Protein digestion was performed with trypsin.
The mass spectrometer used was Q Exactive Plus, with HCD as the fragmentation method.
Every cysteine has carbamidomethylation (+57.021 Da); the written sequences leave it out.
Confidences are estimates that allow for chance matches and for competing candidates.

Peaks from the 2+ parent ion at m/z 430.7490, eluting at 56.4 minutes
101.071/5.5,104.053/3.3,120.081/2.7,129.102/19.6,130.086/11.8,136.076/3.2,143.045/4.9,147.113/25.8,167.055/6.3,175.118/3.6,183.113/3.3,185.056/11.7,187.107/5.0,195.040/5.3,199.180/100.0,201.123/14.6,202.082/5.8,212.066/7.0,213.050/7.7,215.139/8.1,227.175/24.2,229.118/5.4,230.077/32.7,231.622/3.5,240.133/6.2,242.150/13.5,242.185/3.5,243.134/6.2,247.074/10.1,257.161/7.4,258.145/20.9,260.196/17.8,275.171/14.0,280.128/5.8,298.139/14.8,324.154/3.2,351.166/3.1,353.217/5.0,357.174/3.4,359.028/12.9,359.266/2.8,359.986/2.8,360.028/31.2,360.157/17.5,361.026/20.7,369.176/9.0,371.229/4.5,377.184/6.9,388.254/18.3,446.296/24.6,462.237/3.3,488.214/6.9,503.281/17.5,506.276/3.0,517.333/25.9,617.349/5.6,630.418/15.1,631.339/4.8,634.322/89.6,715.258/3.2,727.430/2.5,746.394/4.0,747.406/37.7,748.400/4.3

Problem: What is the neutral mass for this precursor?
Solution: Evaluating 2 × (m/z − 1.00728) gives 859.483 Da.

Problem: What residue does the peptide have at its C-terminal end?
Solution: Lysine [K].

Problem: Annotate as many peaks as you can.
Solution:
mz,ion
147.113,y(1)+ +K
275.171,y(2)+ +Q
388.254,y(3)+ +L
503.281,y(4)+ +D
634.322,y(5)+ +M
747.406,y(6)+ +L
227.175,b(2)+ +LL
129.102,y(1)-H2O+
130.086,y(1)-NH3+
257.161,y(2)-H2O+
258.145,y(2)-NH3+
371.229,y(3)-NH3+
199.180,a(2)+
201.123,int(DL-CO)
229.118,int(DL)
242.150,int(LQ)
247.074,int(MD)
357.174,int(DLQ)
360.157,int(LMD)
488.214,int(MDLQ)
101.071,Q immonium
104.053,M immonium

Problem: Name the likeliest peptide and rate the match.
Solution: LLMDLQK
ID confidence: 0.99

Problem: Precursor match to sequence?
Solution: By calculation the m/z is 430.7491, which means an error of -0.3 ppm.

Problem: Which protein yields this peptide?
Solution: adenylate kinase (Mp_1g29550, A0AAF6AVL1), residues 300 to 306 (other genes whose proteins hold it: 1).